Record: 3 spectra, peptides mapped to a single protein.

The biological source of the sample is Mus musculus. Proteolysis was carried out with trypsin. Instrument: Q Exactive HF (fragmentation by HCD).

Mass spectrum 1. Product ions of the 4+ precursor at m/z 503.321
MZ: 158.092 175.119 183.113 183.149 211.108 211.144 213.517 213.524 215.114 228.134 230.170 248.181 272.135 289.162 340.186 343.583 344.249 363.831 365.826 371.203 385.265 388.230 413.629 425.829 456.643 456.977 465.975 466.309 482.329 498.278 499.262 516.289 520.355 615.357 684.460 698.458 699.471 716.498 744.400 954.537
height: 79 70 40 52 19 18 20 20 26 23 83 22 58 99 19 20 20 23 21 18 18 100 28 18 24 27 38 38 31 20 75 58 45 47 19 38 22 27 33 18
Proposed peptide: (tmt)-RILSK(tmt)PIEVQVGGR 99%
Peaks accounted for:
y4: 388.230
y3: 289.162
whole tag: 230.170
y1-NH3: 158.092
y5-NH3: 499.262
y1: 175.119
y3-NH3: 272.135
y5: 516.289
internal PI-CO: 183.149
y6: 615.357
b5-NH3++: 520.355
b8++: 698.458
b8+++ M+1: 466.309
b8+++: 465.975
y7: 744.400
b2-NH3: 482.329
y2-NH3: 215.114
internal VQ: 228.134
b4: 699.471
internal PIE: 340.186
y9: 954.537
y4-NH3: 371.203
b6+++: 385.265
internal PI: 211.144

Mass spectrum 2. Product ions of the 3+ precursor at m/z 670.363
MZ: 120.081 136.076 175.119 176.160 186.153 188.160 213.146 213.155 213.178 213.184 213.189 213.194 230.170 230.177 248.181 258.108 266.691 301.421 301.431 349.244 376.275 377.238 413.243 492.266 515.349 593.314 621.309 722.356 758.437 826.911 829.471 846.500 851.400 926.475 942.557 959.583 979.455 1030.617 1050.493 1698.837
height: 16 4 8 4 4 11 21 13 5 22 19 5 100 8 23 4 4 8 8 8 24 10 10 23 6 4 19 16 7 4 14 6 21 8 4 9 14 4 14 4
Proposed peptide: (tmt)-FDETEQALANERK(tmt) 99%
Peaks accounted for:
whole tag: 230.170
y1: 376.275
b2: 492.266
b5: 851.400
b3: 621.309
b4: 722.356
imm(F): 120.081
y5-NH3: 829.471
b7: 1050.493
b6: 979.455
b1: 377.238
y6: 959.583
a1: 349.244
y4-NH3: 758.437
y5: 846.500
y2-NH3: 515.349
y6-NH3: 942.557
a3: 593.314
y2++: 266.691
internal EQ: 258.108
y7: 1030.617

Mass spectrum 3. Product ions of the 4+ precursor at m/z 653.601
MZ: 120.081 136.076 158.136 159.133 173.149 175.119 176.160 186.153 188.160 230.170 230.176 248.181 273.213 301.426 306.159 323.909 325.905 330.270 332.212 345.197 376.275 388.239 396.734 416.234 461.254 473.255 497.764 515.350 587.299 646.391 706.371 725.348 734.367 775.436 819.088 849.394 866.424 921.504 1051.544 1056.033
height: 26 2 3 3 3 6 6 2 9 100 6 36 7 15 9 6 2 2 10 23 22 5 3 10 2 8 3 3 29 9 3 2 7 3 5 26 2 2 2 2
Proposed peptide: (tmt)-DAGNFDQNK(tmt)LEEEMRK(tmt) 99%
Peaks accounted for:
whole tag: 230.170
b4: 587.299
b6: 849.394
imm(F): 120.081
b1: 345.197
y1: 376.275
y3++: 332.212
b2: 416.234
y3-NH3: 646.391
b3: 473.255
b5: 734.367
a2: 388.239
y4++: 396.734
y2-NH3: 515.350
y4-NH3: 775.436
a5: 706.371
y5: 921.504
y5++: 461.254

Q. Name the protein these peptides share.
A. Probable ATP-dependent RNA helicase DDX46 (Ddx46, Q569Z5).

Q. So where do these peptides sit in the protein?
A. DAGNFDQNKLEEEMRK (147-162), RILSKPIEVQVGGR (573-586), FDETEQALANERK (780-792).

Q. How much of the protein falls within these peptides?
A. 43 of 1032 residues (4%).